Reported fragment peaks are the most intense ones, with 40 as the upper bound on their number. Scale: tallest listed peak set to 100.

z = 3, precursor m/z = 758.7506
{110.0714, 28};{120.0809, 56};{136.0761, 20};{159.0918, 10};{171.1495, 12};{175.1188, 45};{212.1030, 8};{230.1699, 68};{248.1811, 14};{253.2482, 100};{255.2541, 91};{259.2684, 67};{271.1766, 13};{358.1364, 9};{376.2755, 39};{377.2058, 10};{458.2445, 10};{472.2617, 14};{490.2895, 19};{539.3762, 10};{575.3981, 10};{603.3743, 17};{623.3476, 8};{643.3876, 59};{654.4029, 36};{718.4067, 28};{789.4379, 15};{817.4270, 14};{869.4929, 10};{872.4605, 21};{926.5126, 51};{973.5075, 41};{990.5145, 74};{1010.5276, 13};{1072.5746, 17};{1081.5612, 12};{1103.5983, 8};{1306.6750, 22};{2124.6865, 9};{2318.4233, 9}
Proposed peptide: [+229.1629]-M[+15.9949]LLDASGGIVVTNDGNAILR
Match confidence: 99%
Mods: a TMT 6/10/11-plex tag on the N-terminus and oxidation on M1 | Theoretical neutral mass: 2273.2252 Da | Matched intensity: 49% | Backbone bonds with an ion: 12 of 19 | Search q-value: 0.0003 | Protein: T-complex protein 1 subunit gamma (KIW84_013250, A0A9D5BJK4) | Residues: 129-148 | Protein's organism: Pisum sativum
Fragment matches: y1 = 175.1188, y6 = 643.3876, y8 = 872.4605, y9 = 973.5075, y10 = 1072.5746, b1 = 377.2058, b2 = 490.2895, b3 = 603.3743, b4 = 718.4067, b5 = 789.4379, b8 = 990.5145, b9 = 1103.5983, y2-NH3 = 271.1766, b3-CH4SO = 539.3762, b4-CH4SO = 654.4029, b7-CH4SO = 869.4929, b8-CH4SO = 926.5126, int DGNA = 358.1364, whole tag = 230.1699

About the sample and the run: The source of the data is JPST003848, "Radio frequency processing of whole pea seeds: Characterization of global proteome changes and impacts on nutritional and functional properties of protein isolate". This one is from Lathyrus oleraceus subsp. oleraceus. Sample details: material: seed protein isolate. The proteins underwent trypsin digestion. Instrument: Q Exactive.